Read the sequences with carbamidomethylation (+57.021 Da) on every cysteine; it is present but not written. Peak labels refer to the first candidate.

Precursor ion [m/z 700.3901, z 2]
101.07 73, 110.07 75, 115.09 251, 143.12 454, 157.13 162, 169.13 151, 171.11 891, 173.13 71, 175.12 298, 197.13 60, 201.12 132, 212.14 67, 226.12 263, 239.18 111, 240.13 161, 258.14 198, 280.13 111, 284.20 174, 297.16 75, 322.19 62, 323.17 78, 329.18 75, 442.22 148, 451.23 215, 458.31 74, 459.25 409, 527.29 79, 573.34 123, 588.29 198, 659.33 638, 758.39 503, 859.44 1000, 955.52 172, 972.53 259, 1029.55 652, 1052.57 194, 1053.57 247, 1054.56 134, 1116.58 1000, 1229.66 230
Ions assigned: 175.12 [y1+]; 322.19 [y2+]; 459.25 [y3+]; 588.29 [y4+]; 659.33 [y5+]; 758.39 [y6+]; 859.44 [y7+]; 972.53 [y8+]; 1029.55 [y9+]; 1116.58 [y10+]; 1229.66 [y11+]; 171.11 [b2+]; 284.20 [b3+]; 442.22 [y3-NH3+]; 143.12 [a2+]; 173.13 [int(LS-CO)]; 201.12 [int(LS)]; 240.13 [int(LSG-H2O)]; 258.14 [int(LSG)]; 329.18 [int(ALSG)]; 110.07 [imm H]
Top candidate: VALSGLTVAEHFR 99%
Mass error: +2.6 ppm
Backbone bonds with an ion: 11 of 12
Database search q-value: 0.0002
Measured neutral mass: 1398.766 Da

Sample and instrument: Species sampled: Hyphomicrobium sp. MC8b. Cell pellets lysed in LDS buffer with bead beating; short SDS-PAGE, single gel band in-gel trypsin digestion; nanoLC C18 90-min gradient on Q Exactive HF, Top20 data-dependent HCD, label-free quantification. Recorded for this sample: strain: MC8b; material: cells; medium: mineral minimal medium; time: exponential phase; genome: PRJEB40967. The digest was prepared with trypsin. Which instrument? Q Exactive HF.